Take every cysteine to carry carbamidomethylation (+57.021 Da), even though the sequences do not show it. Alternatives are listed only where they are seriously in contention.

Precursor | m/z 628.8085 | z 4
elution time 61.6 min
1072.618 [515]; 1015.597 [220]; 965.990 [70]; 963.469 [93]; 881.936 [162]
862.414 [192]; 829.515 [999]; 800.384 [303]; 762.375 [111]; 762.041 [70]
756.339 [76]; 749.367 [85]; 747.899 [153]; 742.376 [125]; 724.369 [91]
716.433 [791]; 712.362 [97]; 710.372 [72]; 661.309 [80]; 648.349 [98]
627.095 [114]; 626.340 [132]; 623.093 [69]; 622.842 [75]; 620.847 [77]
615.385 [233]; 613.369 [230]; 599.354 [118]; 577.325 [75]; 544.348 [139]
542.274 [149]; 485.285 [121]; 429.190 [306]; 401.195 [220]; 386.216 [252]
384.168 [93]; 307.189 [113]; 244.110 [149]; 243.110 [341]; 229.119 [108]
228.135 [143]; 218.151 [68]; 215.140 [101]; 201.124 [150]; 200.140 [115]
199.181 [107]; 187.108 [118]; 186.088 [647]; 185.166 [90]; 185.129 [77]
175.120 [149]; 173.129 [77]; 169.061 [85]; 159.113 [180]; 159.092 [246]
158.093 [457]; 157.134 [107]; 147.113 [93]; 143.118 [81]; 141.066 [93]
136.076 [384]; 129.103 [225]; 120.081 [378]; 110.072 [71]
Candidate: IDDTHYCLGSVMGPHPFPTIVR (0.90)
Modified residues: only the fixed ones
Formula: C112H170N30O32S2
Calculated monoisotopic mass: 2511.2039 Da
Matched intensity: 22%
Bond coverage: 6 of 21
Order not shown by the fragments: D3-H5, Y6-L8, G9-V11, M12-V21
Annotation: 158.093 [y1-NH3], 136.076 [Imm-Y], 120.081 [Imm-F], 800.384 [y21^3+], 747.899 [y14^2+], 201.124 [a2], 175.120 [y1], 626.340 [y11^2+], 762.375 [y20^3+ iso1], 229.119 [b2], 110.072 [Imm-H], 762.041 [y20^3+], 965.990 [y17^2+]
Likely co-fragmented peptide: NAGWLTAAAALAK (2+, m/z 629.35): 147.113 [y1], 186.088 [b2], 218.151 [y2], 243.110 [b3], 429.190 [b4], 542.274 [b5], 544.348 [y6], 615.385 [y7], 716.433 [y8], 829.515 [y9], 1015.597 [y10], 1072.618 [y11]

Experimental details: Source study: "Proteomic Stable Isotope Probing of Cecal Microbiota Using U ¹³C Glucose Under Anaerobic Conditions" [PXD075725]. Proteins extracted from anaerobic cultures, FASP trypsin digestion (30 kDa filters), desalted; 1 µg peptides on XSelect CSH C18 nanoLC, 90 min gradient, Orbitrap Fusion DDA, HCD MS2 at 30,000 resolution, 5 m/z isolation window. Sample conditions: organism: mouse cecal microbiota; treatment: 100% U-13C glucose labelling; medium: deoxygenated M9 medium with 0.3 g/L sodium thioglycolate; setting: anaerobic incubation. Proteins were proteolysed with trypsin. Mass spectrometer: Orbitrap Fusion Lumos. Fragmentation method: HCD.